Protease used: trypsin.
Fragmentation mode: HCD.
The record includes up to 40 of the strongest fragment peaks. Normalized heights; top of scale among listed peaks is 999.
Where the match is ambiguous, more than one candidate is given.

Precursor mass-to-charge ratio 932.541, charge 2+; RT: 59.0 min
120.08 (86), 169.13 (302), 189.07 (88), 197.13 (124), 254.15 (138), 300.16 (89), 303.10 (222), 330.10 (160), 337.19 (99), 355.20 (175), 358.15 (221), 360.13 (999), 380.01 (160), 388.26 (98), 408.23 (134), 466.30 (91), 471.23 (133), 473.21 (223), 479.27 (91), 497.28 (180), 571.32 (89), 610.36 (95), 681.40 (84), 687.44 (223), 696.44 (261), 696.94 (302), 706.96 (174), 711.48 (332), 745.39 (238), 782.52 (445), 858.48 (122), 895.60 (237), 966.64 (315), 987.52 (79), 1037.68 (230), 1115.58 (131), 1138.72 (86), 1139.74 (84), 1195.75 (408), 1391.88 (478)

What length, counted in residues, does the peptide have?
Its length is 19 residues.

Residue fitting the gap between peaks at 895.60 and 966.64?
Measured gap 71.04 versus residue mass 71.04: a match to alanine (A).

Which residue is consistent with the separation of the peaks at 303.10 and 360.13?
That is a gap of 57.03, so it matches glycine (G) (residue mass 57.02).

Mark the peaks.
388.26 y4 | 711.48 y7 +PII | 782.52 y8 +A | 895.60 y9 +I | 966.64 y10 +A | 1037.68 y11 +A | 1138.72 y12 +T | 1195.75 y13 +G | 1391.88 y15 +PV | 696.44 y15++ | 303.10 b2 +(ac)-EM | 360.13 b3 +G | 473.21 b4 +L | 687.44 y15-H2O++ | 169.13 internal PV-CO | 189.07 internal MG | 197.13 internal PV | 254.15 internal PVG | 355.20 internal PVGT | 466.30 internal PIIAA | 497.28 internal PVGTAA | 696.94 y15++ isotope

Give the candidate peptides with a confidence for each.
(ac)-EMGLPVGTAAIAPIIAAVK
Est. probability: 99%
Competing matches: none

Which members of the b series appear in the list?
b2, b3 and b4.

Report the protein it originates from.
Zinc phosphodiesterase ELAC protein 2 (ELAC2, Q9BQ52), residues 261 to 279.